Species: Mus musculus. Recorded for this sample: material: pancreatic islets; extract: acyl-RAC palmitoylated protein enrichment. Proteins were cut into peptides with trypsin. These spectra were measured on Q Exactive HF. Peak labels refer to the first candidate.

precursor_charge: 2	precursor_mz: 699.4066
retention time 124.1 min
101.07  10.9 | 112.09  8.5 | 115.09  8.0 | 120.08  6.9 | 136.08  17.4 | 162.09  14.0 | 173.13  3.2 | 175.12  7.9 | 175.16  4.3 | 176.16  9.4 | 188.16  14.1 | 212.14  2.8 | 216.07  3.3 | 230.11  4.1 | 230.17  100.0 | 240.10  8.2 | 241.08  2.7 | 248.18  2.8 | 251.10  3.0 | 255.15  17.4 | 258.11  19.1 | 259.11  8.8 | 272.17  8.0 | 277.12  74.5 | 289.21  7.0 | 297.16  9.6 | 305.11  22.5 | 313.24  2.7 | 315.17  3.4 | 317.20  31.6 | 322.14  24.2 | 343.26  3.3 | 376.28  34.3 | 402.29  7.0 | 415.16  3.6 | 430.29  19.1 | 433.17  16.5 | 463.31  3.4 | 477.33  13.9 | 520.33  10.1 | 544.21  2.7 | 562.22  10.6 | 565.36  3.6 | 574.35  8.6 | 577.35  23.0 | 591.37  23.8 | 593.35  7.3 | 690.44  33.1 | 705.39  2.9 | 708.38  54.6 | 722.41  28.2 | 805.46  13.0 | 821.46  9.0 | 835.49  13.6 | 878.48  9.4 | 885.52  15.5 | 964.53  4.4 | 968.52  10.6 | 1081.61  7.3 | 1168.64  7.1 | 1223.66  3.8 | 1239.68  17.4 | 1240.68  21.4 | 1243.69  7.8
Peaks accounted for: [(136.08, "Imm-Y"), (230.17, "tag ion"), (289.21, "a1+"), (315.17, "LGGS internal"), (317.20, "b1+"), (376.28, "y1+"), (402.29, "a2+"), (430.29, "b2+"), (463.31, "y2+"), (520.33, "y3+"), (565.36, "a3+"), (577.35, "y4+"), (593.35, "b3+"), (690.44, "y5+"), (708.38, "b4+"), (805.46, "y6+"), (821.46, "b5+"), (878.48, "b6+"), (968.52, "y7+"), (1081.61, "y8+")]
Match: (+229.16)-SLYN(+0.98)LGGSK(+229.16)
Certainty: very strong, 99%
Close rivals: none found
Modified residues: a TMT 6/10/11-plex tag on the N-terminus, deamidation on N4 and a TMT 6/10/11-plex tag on K9 | Calculated monoisotopic mass: 1396.7968 Da | Precursor mass error: +1.3 ppm | Explained intensity: 44% | Backbone bonds with an ion: 8 of 8 | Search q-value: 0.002 | From protein: Keratin, type II cytoskeletal 5 (KRT5, P13647) | Precursor neutral mass: 1396.799 Da | Order not fixed by the main ion series: none